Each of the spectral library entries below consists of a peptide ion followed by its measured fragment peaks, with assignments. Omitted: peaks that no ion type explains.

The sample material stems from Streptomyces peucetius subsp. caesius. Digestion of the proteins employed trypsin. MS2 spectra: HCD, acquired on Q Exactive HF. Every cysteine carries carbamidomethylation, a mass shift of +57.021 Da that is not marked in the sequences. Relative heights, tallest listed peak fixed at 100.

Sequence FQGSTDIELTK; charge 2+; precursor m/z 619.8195
86.097	18	L/I immonium
101.071	5	Q immonium
120.081	100	F immonium
129.103	18	y1-H2O
130.086	4	y1-NH3
147.113	7	y1
259.109	9	b2-NH3
276.135	13	b2
361.244	6	y3
490.286	5	y4
537.277	5	y10-H2O(2+)
906.475	5	y8
963.499	19	y9
Probability correct: 99%